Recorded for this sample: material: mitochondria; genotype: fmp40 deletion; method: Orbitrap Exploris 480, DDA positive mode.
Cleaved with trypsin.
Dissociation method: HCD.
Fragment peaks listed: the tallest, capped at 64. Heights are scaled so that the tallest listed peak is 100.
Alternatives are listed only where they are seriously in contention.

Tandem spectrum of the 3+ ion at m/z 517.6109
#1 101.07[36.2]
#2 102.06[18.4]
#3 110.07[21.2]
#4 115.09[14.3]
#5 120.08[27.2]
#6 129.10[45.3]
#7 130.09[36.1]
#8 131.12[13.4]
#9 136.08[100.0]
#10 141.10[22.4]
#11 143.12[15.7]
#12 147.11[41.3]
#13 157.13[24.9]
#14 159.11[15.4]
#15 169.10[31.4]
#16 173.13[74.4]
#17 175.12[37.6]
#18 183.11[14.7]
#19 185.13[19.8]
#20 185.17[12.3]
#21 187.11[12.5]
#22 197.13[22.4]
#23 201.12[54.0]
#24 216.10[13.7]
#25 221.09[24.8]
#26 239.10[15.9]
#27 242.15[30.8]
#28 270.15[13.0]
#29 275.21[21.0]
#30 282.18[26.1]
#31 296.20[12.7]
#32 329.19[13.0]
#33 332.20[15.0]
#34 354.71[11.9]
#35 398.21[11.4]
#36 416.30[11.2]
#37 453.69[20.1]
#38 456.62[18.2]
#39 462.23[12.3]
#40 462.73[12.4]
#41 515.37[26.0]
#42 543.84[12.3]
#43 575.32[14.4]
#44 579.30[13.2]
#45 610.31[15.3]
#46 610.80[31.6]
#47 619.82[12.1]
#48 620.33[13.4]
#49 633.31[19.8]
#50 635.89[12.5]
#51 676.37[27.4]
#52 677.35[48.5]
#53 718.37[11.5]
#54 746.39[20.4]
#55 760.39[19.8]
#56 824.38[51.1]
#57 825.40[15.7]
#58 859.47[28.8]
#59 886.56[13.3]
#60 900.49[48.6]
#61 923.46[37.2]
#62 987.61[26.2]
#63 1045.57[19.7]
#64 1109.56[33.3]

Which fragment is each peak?
101.07: immonium Q
102.06: immonium E
129.10: y1-18
130.09: y1-17
147.11: y1
173.13: a2
183.11: b2-18
201.12: b2
275.21: y2
296.20: b3-18
329.19: int. SLQ
462.23: y8^2
462.73: y8^2 iso1
610.31: y11-18^2
610.80: y11-17^2
620.33: y5
677.35: y6
760.39: y7-64
824.38: y7
923.46: y8
1045.57: y10-64
1109.56: y10

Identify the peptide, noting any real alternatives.
1. LSLQSVVM(+15.99)GSEEKK 99%

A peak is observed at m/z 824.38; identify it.
You are looking at y7 at m/z 824.38, which corresponds to the last 7 residues (MGSEEKK), charge 1+.